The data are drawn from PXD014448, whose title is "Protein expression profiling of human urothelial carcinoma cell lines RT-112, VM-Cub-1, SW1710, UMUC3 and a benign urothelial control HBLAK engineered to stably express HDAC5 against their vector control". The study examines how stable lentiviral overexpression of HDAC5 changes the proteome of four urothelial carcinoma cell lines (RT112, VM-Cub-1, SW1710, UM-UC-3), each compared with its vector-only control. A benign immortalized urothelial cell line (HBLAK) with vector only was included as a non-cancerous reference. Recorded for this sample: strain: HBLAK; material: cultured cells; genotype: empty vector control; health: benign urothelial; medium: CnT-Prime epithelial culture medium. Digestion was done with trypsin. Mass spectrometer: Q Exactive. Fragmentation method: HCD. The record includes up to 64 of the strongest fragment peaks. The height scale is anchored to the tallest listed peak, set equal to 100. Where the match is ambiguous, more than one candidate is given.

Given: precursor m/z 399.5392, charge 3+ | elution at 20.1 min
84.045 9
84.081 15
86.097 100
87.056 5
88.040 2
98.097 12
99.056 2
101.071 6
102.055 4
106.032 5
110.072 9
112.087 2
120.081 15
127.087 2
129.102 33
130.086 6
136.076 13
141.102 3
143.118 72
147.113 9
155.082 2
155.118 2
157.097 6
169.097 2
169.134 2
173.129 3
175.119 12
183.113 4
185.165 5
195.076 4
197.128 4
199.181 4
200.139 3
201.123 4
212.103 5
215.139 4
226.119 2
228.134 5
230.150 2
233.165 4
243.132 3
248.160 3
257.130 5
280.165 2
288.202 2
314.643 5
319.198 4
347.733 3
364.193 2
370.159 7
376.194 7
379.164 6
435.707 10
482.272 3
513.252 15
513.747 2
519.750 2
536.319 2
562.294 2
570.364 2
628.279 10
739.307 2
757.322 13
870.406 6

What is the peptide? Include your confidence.
[+57.0215]-LGVIEDHSNR
Conf.: fairly confident

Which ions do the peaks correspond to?
84.045 imm E-H2O, 86.097 imm L/I, 87.056 imm N, 88.040 imm D, 102.055 imm E, 110.072 imm H, 112.087 imm R-NH3, 129.102 int(GV-CO), 143.118 a1, 157.097 int(GV), 175.119 y1, 200.139 a2, 215.139 int(IE-CO), 228.134 b2, 243.132 int(IE), 257.130 y4 2+, 314.643 y5 2+, 370.159 y6-H2O 2+, 376.194 y3, 379.164 y6 2+, 435.707 y7 2+, 513.252 y4, 513.747 y9 2+, 628.279 y5, 739.307 y6-H2O, 757.322 y6, 870.406 y7

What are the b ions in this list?
b2.

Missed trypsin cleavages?
It has none.

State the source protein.
Putative endoplasmin-like protein (HSP90B2P, Q58FF3), residues 151 to 160 (not unique: other genes encoding it, 1).